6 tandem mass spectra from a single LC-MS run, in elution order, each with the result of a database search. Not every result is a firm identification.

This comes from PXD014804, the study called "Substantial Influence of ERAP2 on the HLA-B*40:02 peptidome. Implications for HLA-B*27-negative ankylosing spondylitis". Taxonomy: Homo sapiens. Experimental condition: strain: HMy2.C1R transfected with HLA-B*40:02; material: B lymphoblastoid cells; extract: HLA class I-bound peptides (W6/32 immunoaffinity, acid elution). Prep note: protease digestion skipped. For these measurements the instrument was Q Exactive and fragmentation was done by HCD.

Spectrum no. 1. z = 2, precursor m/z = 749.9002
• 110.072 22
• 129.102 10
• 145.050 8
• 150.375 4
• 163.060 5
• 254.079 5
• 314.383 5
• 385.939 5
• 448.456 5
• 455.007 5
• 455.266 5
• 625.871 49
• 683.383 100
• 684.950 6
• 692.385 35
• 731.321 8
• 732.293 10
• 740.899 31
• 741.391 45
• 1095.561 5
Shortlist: unassigned

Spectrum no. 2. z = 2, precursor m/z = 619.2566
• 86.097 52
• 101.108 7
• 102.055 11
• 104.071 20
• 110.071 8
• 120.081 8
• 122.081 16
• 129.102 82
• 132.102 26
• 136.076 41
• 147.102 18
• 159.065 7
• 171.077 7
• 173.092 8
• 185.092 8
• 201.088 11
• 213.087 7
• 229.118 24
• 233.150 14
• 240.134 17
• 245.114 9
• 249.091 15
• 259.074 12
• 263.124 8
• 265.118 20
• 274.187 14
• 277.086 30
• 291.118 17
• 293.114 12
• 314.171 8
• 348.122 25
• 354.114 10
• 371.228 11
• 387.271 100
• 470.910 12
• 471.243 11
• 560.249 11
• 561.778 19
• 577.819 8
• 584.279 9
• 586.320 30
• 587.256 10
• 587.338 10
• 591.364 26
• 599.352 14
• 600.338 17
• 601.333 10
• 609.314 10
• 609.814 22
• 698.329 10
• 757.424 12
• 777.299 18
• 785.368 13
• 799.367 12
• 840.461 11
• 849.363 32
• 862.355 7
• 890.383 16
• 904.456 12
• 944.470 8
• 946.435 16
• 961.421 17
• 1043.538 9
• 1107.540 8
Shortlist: not identified

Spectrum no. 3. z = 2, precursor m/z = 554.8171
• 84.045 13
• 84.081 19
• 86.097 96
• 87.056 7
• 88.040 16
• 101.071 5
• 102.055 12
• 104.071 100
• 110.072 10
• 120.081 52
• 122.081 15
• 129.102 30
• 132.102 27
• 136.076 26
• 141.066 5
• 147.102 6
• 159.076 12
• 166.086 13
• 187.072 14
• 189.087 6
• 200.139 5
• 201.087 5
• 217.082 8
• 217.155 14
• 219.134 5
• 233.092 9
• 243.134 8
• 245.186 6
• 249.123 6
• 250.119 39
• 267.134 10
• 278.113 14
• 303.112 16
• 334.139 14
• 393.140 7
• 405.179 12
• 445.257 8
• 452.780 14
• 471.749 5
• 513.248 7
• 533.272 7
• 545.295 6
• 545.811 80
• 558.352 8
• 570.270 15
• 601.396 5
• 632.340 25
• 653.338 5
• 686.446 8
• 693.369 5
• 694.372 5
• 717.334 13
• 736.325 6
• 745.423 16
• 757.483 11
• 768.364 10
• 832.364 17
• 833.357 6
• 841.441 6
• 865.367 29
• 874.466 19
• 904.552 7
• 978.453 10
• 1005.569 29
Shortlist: none found

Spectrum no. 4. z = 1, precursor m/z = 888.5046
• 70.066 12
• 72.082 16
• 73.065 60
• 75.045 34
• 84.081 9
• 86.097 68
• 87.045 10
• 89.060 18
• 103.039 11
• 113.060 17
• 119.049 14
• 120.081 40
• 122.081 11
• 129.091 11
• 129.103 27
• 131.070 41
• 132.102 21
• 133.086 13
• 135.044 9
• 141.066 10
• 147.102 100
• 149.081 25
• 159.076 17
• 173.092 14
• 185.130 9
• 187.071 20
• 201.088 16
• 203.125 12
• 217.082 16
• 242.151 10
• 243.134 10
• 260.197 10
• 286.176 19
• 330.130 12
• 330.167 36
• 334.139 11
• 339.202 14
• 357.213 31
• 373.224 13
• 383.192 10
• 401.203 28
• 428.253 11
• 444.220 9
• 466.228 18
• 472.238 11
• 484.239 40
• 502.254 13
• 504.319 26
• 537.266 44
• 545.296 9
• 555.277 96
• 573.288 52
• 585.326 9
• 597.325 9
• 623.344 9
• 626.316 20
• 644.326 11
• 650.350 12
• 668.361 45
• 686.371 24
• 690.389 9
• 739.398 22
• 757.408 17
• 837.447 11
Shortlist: {"SELATALAL": "85%", "another sequence or form": "15%"}
Calculated mass: 887.4964 Da
Annotation: {"y1": 132.102, "b2": 217.082, "b3": 330.167, "b4": 401.203, "b5": 502.254, "b6": 573.288, "b7": 686.371, "b8": 757.408, "y2-H2O": 185.130, "b4-H2O": 383.192, "b5-H2O": 484.239, "b6-H2O": 555.277, "b7-H2O": 668.361, "b8-H2O": 739.398, "a6": 545.296, "internal-LAT": 286.176, "internal-LATA": 357.213, "Imm-L/I": 86.097}

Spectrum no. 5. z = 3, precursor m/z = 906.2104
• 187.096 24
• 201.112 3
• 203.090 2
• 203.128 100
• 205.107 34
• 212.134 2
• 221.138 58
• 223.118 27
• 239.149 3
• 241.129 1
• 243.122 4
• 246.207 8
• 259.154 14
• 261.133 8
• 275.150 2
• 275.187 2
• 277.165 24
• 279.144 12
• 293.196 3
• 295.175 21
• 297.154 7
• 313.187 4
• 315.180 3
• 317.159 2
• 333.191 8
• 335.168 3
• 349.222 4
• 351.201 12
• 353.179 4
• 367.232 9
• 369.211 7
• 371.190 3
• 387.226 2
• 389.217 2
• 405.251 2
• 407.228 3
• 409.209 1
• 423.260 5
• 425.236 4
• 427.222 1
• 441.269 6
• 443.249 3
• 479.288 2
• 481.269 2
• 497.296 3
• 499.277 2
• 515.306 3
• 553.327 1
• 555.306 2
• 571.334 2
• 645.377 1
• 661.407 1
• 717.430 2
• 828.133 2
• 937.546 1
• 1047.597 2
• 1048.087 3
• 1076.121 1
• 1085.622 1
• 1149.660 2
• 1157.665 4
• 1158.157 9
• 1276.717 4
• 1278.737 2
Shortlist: no reliable match

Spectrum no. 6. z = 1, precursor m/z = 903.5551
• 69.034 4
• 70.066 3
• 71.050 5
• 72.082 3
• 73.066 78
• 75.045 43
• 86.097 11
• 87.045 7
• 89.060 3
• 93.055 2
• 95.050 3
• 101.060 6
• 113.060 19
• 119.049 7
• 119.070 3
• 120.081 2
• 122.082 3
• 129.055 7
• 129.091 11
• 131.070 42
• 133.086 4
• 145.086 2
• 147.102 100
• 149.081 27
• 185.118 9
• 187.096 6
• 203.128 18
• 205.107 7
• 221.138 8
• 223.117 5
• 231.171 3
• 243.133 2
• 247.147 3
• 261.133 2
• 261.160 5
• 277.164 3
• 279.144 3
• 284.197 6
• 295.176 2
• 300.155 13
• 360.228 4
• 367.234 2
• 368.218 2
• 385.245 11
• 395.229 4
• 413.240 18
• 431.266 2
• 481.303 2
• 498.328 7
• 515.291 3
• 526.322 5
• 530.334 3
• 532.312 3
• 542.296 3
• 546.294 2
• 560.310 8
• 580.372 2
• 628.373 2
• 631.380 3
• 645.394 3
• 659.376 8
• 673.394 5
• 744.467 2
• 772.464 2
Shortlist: {"LEGLIFVI": "60%", "IADILFVL": "15%", "VEAIFLVI": "10%"}
Another sequence also explains some of the peaks.
Annotation under the best match: {"y2": 231.171, "b2": 243.133, "b3": 300.155, "b4": 413.240, "b5": 526.322, "b6": 673.394, "b7": 772.464, "y3-H2O": 360.228, "b4-H2O": 395.229, "a4": 385.245, "a5": 498.328, "a6": 645.394, "a7": 744.467, "Imm-V": 72.082, "Imm-L/I": 86.097, "Imm-F": 120.081}